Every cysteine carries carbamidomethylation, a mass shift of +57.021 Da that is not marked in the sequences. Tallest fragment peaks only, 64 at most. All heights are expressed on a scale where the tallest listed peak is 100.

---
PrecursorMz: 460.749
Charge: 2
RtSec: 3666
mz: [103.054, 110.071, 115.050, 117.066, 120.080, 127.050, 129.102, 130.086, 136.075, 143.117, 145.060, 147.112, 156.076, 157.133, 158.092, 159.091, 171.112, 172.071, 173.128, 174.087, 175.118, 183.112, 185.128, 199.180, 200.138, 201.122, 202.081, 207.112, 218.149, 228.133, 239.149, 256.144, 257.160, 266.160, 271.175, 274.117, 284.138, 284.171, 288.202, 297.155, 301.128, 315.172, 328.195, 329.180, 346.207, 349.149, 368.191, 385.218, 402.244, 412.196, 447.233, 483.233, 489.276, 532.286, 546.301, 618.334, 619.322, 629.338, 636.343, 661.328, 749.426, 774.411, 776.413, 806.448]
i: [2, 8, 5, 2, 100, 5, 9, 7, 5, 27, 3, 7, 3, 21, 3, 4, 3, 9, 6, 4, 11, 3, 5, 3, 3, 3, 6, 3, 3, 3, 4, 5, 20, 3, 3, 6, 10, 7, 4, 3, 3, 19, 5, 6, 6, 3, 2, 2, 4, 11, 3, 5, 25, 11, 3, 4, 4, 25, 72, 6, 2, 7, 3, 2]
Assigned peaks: 175.118 is y1; 288.202 is y2; 402.244 is y3; 489.276 is y4; 636.343 is y5; 749.426 is y6; 806.448 is y7; 115.050 is b2; 172.071 is b3; 158.092 is y1-NH3; 271.175 is y2-NH3; 385.218 is y3-NH3; 618.334 is y5-H2O; 619.322 is y5-NH3; 143.117 is int(GI-CO); 171.112 is int(GI); 174.087 is int(SN-CO); 200.138 is int(NL-CO); 202.081 is int(SN); 228.133 is int(NL); 349.149 is int(FSN); 120.080 is imm. F
Ranking: {"GGGIFSNLR": 0.99}
Monoisotopic mass: 919.4876 Da
Backbone bonds with an ion: 7 of 8
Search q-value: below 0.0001
Order taken from the database: none

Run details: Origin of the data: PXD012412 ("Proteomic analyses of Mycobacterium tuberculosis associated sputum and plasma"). Organisms in this study: Mycobacterium tuberculosis and Homo sapiens. Proteins digested by filter-aided sample preparation (FASP) with trypsin; shotgun LC-MS/MS on an Ultimate 3000 nano-LC coupled to a Q Exactive mass spectrometer, data-dependent acquisition. Experimental condition: extract: FASP tryptic digest. Protease for the digest: trypsin. Which instrument and fragmentation? Q Exactive and HCD.